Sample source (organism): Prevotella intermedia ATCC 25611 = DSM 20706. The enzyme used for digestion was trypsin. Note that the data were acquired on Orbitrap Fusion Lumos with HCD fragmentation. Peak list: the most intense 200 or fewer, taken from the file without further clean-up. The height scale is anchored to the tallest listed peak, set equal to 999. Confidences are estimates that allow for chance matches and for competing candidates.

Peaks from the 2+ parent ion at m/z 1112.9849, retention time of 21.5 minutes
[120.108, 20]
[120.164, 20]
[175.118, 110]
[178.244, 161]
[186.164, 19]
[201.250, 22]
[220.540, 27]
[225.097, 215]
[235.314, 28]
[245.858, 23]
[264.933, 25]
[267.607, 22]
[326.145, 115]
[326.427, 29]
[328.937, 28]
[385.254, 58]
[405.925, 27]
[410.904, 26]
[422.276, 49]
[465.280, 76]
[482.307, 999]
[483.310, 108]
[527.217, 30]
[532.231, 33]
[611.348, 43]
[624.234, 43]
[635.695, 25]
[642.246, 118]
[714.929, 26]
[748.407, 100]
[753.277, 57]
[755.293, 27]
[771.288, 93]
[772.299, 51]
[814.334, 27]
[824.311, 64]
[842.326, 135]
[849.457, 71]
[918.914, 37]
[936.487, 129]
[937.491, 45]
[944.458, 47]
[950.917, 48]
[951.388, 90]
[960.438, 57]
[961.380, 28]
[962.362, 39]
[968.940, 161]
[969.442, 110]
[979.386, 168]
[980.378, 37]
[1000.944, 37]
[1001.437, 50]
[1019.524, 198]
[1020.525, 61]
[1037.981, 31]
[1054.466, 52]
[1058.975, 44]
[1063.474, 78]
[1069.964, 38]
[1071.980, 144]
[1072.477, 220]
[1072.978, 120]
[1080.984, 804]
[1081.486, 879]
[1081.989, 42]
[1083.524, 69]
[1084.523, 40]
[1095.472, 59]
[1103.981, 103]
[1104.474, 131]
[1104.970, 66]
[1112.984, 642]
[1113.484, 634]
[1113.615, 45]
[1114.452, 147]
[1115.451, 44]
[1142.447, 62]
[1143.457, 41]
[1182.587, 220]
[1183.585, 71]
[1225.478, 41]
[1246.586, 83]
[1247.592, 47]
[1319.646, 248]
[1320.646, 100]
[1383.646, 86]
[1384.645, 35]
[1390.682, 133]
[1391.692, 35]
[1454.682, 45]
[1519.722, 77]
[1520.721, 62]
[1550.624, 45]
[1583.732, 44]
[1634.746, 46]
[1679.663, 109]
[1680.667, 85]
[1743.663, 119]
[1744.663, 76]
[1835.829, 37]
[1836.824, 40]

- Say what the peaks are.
  175.118 [y1 +R], 385.254 [y3 +PI], 482.307 [y4 +P], 611.348 [y5 +E], 748.407 [y6 +H], 849.457 [y7 +T], 936.487 [y8 +S], 1083.524 [y9 +M[Oxidation]], 1246.586 [y10 +Y], 1383.646 [y11 +H], 1454.682 [y12 +A], 1583.732 [y13 +E], 1000.944 [y17++], 225.097 [b2 +SH], 326.145 [b3 +T], 527.217 [b5 +SN], 642.246 [b6 +D], 771.288 [b7 +E], 842.326 [b8 +A], 979.386 [b9 +H], 1142.447 [b10 +Y], 1743.663 [b15], 465.280 [y4-NH3], 1019.524 [y9-CH4SO], 1182.587 [y10-CH4SO], 1319.646 [y11-CH4SO], 1390.682 [y12-CH4SO], 1519.722 [y13-CH4SO], 1634.746 [y14-CH4SO], 1835.829 [y16-CH4SO], 968.940 [y17-CH4SO++], 624.234 [b6-H2O], 753.277 [b7-H2O], 824.311 [b8-H2O], 961.380 [b9-H2O], 962.362 [b9-NH3], 1225.478 [b11-CH4SO], 1550.624 [b14-CH4SO], 1679.663 [b15-CH4SO], 814.334 [a8], 951.388 [a9], 1114.452 [a10], 1080.984 [prec-CH4SO++], 1103.981 [prec-H2O++], 1112.984 [prec++], 483.310 [y4 13C], 772.299 [b7 13C], 937.491 [y8 13C], 969.442 [y17-CH4SO++ 13C], 1001.437 [y17++ 13C], 1020.525 [y9-CH4SO 13C], 1081.486 [prec-CH4SO++ 13C], 1081.989 [prec-CH4SO++ 13C2], 1084.523 [y9 13C], 1104.474 [prec-H2O++ 13C], 1104.970 [prec-H2O++ 13C2], 1113.484 [prec++ 13C], 1115.451 [a10 13C], 1143.457 [b10 13C], 1183.585 [y10-CH4SO 13C], 1247.592 [y10 13C], 1320.646 [y11-CH4SO 13C], 1384.645 [y11 13C], 1391.692 [y12-CH4SO 13C], 1520.721 [y13-CH4SO 13C], 1680.667 [b15-CH4SO 13C], 1744.663 [b15 13C], 1836.824 [y16-CH4SO 13C]

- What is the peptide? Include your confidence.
  SHTSNDEAHYM[Oxidation]STHEPPIR
ID confidence: 0.99

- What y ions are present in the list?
  y1, y3, y4, y5, y6, y7, y8, y9, y10, y11, y12, y13 and y17.

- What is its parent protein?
  Phenylalanine--tRNA ligase alpha subunit (pheS, A0A2M8TQ01), residues 172 to 190.

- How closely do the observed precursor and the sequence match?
  Using the theoretical m/z of 1112.9874, one obtains an error of -2.3 ppm.